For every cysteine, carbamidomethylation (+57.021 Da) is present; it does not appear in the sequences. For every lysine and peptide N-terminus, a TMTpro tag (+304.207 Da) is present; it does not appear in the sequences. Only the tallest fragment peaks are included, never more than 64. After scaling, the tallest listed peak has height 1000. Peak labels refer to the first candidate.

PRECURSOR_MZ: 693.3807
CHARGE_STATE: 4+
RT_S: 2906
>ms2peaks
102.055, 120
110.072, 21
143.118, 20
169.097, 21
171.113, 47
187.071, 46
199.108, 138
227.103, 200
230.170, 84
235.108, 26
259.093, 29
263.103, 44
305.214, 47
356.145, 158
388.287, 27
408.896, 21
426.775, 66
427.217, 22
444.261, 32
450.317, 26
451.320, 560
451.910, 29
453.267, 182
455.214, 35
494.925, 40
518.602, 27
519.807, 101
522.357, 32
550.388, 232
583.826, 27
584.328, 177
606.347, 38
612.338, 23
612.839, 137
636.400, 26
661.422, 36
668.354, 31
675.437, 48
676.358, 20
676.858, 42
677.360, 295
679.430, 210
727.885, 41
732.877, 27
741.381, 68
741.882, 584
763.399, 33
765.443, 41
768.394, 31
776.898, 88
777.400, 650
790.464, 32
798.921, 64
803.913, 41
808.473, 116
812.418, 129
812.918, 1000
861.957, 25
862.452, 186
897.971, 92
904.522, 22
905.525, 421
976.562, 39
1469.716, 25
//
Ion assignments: 102.055: immonium E; 143.118: internal AV-CO; 169.097: internal AP; 171.113: internal AV; 187.071: internal GE; 199.108: internal PE-CO; 227.103: internal PE; 259.093: internal EE; 305.214: cleaved tag; 356.145: internal PEE; 426.775: b2²⁺; 444.261: y5-H2O²⁺; 451.320: y1; 453.267: y5²⁺; 455.214: internal PEEV; 519.807: b4²⁺; 550.388: y2; 584.328: b5²⁺; 612.839: b6²⁺; 661.422: y3-H2O; 668.354: b7-H2O²⁺; 677.360: b7²⁺; 679.430: y3; 732.877: b8-H2O²⁺; 741.882: b8²⁺; 768.394: b9-H2O²⁺; 777.400: b9²⁺; 790.464: y4-H2O; 803.913: b10-H2O²⁺; 808.473: y4; 812.918: b10²⁺; 862.452: b11²⁺; 897.971: b12²⁺; 905.525: y5; 976.562: y6
Hits: {"KDGEEGEEAAVAAPEEVK": "secure, 99%"}
PTMs: only the fixed ones; Chemical formula: C101[13C]21H199N23[15N]6O42; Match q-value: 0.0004; Protein's organism: Arabidopsis thaliana; Measured neutral mass: 2769.494 Da; Order not shown by the fragments: K1-D2, G3-E4

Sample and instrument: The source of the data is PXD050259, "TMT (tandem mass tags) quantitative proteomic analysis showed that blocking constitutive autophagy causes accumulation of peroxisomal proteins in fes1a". In terms of species, the sample is from Arabidopsis thaliana. Sample details: material: seedlings; medium: MS solid medium. Digestion enzyme: trypsin. Peptides were fragmented with HCD and the spectra were recorded on Q Exactive HF.